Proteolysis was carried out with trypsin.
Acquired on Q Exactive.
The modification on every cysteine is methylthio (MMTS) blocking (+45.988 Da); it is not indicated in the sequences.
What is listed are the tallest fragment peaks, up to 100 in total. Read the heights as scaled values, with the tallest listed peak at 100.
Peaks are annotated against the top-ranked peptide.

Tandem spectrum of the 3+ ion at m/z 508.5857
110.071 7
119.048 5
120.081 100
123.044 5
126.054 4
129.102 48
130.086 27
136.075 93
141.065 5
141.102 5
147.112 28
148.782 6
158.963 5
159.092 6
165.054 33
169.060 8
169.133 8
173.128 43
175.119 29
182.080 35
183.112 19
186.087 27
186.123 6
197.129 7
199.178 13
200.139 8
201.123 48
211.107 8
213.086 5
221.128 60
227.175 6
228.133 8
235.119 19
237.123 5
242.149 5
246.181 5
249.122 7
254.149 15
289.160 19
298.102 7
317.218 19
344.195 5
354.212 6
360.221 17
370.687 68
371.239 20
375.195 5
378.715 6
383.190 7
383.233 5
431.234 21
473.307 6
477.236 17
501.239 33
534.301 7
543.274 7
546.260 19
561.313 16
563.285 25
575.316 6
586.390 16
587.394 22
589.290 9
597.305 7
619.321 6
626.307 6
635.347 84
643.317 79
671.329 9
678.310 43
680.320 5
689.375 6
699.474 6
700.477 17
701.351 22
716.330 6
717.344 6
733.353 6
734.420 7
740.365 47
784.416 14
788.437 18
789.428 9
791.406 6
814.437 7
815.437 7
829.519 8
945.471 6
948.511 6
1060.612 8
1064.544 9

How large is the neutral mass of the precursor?
Mass (neutral) 1522.735 Da, computed as (m/z − 1.00728) × 3.

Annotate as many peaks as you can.
mz,ion
120.081,imm. F
129.102,y1-H2O
130.086,y1-NH3
147.112,y1
317.218,y3
344.195,b3
546.260,y5-NH3
563.285,y5
619.321,b6
678.310,y6
680.320,b13-H2O^2
716.330,b7-NH3
733.353,b7
791.406,y7

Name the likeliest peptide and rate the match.
1. KNTFGANIDMDGIK (fairly confident)
Likely interfering peptide: LNPHINVVTYPVR (3+, m/z 507.96): y1 175.119, b2 228.133, y3 371.239, y4 534.301, y5 635.347, b6 689.375, y6 734.420, b7 788.437, y9 1060.612